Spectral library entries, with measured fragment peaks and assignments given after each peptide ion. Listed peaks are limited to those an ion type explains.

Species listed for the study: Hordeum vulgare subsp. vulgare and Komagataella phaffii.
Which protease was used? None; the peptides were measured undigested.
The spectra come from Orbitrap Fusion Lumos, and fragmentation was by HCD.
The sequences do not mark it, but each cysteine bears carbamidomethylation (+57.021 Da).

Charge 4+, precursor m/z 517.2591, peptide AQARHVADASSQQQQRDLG
101.071 49 immonium Q
110.071 28 immonium H
159.076 18 int AS
332.190 40 b6(2+)
367.708 26 b7(2+)
413.714 21 y7-18(2+)
425.222 91 b8(2+)
460.252 35 y4
460.740 100 b9(2+)
495.251 66 b10-18(2+)
504.254 68 b10(2+)
528.254 21 int QQRD
538.767 82 b11-18(2+)
547.278 30 b5-17
547.776 59 b11(2+)
564.302 39 b5
588.311 82 y5
602.801 23 b12-18(2+)
603.301 27 b12-18(2+) M+1
611.806 51 b12(2+)
626.640 56 b17(3+)
663.372 30 b6
667.323 22 b13-17(2+)
675.836 17 b13(2+)
699.347 32 y6-17
716.370 84 y6
734.411 31 b7
827.405 42 y7-17
844.428 45 y7
849.439 21 b8
920.472 32 b9
How sure: 99%

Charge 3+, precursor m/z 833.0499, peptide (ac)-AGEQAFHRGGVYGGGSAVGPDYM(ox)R
101.071 18 immonium Q
102.055 21 immonium E
136.076 49 immonium Y
171.076 17 b2
175.119 18 y1
187.071 56 int GE
300.120 43 b3
315.130 22 int GEQ
421.220 45 y3-64
428.179 31 b4
485.219 31 y3
499.217 47 b5
527.249 67 b10(2+)
576.783 42 b11(2+)
633.303 26 y5-64
658.318 28 b12(2+)
690.323 100 y6-64
697.300 27 y5
715.338 19 b14(2+)
743.849 21 b15(2+)
754.322 91 y6
778.360 36 b16-18(2+)
787.365 43 b16(2+)
789.391 48 y7-64
811.716 25 parent-64(3+)
813.878 28 b17-18(2+)
822.882 31 b17(2+)
853.394 29 y7
860.430 27 y8-64
872.417 17 b18(2+)
894.436 53 y18-64(2+)
926.436 30 y18(2+)
967.972 52 y19-64(2+)
999.969 29 y19(2+)
1003.486 69 y20-64(2+)
1035.490 26 y20(2+)
1067.515 45 y21-64(2+)
1068.492 19 y10
1099.512 24 y21(2+)
1118.527 62 y12-64
1124.559 21 a11
1152.554 25 b11
1182.518 27 y12
1281.586 28 y13-64
How sure: 99%